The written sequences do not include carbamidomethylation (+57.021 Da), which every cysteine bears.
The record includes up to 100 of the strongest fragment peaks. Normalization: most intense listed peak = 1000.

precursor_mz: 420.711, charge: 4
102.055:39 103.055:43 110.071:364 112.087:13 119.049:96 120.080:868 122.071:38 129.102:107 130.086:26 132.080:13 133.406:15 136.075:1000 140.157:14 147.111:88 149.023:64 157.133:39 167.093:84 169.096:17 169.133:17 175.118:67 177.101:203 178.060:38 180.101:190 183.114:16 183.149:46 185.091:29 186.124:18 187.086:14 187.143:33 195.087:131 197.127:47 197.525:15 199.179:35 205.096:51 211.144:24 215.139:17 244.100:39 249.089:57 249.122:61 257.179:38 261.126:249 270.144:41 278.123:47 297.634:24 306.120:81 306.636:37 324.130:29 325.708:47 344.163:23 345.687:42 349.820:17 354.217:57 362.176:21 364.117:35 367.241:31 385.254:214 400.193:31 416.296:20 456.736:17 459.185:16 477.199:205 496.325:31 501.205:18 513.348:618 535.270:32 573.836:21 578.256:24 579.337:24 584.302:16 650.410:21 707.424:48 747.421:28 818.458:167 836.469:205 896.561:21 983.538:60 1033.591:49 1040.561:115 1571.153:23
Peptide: IM(ox)TDYGFEGHPLRK
Certainty: 99%
Formula: C75H114N20O22S; Share of listed intensity explained: 76%; Bond coverage: 11 of 13; Order not shown by the fragments: I1-M2, L12-R13
Peak identities: imm. E = 102.055, imm. H = 110.071, imm. R-NH3 = 112.087, imm. F = 120.080, y1-H2O = 129.102, y1-NH3 = 130.086, imm. Y = 136.075, y1 = 147.111, int. GH-CO = 167.093, int. GF-CO = 177.101, int. PL-CO = 183.149, int. GH = 195.087, b2-CH4SO = 197.127, int. GF = 205.096, int. PL = 211.144, int. M(ox)T = 249.089, y4++ = 257.179, b2 = 261.126, int. EGH-H2O = 306.120, int. EGH = 324.130, y5++ = 325.708, b3-H2O = 344.163, y6++ = 354.217, b3 = 362.176, int. M(ox)TD = 364.117, int. PLR = 367.241, y3 = 416.296, b4-H2O = 459.185, b4 = 477.199, y4-NH3 = 496.325, y4 = 513.348, y5 = 650.410, y6 = 707.424, y7-H2O = 818.458, y7 = 836.469, y8 = 983.538, y9 = 1040.561

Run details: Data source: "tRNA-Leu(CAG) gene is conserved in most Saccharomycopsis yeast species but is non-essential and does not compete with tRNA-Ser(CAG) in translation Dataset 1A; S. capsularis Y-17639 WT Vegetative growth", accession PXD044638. The sample under study is from Saccharomycopsis capsularis. The sample: strain: NRRL Y-17639; genotype: wild type; material: cells; medium: YPD agar; time: vegetative growth, 3 days. The peptides result from digestion with trypsin. Run on Q Exactive. Where isotope peaks gave a fragment's charge, it was converted to its singly charged m/z.